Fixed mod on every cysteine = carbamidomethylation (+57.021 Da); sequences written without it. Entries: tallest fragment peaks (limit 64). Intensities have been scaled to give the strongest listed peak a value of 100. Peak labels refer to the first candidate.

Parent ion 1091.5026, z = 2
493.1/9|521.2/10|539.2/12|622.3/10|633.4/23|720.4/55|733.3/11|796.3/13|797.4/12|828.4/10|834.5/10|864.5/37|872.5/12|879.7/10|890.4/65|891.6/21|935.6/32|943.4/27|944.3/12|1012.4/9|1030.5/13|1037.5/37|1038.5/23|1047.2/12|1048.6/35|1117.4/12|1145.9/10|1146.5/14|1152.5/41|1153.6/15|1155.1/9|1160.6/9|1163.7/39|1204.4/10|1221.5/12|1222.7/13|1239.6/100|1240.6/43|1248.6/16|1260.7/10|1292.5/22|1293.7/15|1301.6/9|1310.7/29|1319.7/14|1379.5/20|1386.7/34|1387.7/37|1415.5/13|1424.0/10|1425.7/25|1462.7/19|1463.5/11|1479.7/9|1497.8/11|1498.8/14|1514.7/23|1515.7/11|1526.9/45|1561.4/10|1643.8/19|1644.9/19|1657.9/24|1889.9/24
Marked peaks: 633.4 (y6), 720.4 (y7 +S), 890.4 (y9 +GL), 1037.5 (y10 +F), 1152.5 (y11 +D), 1239.6 (y12 +S), 1386.7 (y13 +F), 1514.7 (y14 +Q), 1643.8 (y15 +E), 539.2 (b4), 796.3 (b6 +EQ), 943.4 (b7 +F), 1030.5 (b8 +S), 1292.5 (b10 +DF), 1462.7 (b12 +GL), 1221.5 (y12-18), 521.2 (b4-18), 1012.4 (b8-18), 891.6 (y9 M+1), 944.3 (b7 M+1), 1038.5 (y10 M+1), 1153.6 (y11 M+1), 1240.6 (y12 M+1), 1293.7 (b10 M+1), 1387.7 (y13 M+1), 1463.5 (b12 M+1), 1515.7 (y14 M+1), 1644.9 (y15 M+1)
Possible identities:
- FDYLEQFSDFGLSGNSDLK 99%
PTMs: none
Calculated monoisotopic mass: 2180.9902 Da
Error: +0.2 ppm
Backbone bonds with an ion: 9 of 18
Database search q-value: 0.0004
Source protein: Dihydrolipoyl dehydrogenase (pdhD, Q600F1)
Species: Mesomycoplasma hyopneumoniae
Specificity: one end was not made by the enzyme
Residues the ladder does not order: F1-L4, G11-L12, G14-K19

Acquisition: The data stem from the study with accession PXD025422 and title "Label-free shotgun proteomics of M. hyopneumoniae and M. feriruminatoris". The study covers Mesomycoplasma hyopneumoniae 232 and Mycoplasma feriruminatoris. Conditions of this sample: strain: 232; material: cells; medium: Hayflick medium without glucose with 0.5% sodium pyruvate; time: 48 h growth. The digest was prepared with trypsin. Measured on LTQ Orbitrap Velos (CID). Low-resolution MS/MS; allow 0.5 m/z on fragment masses.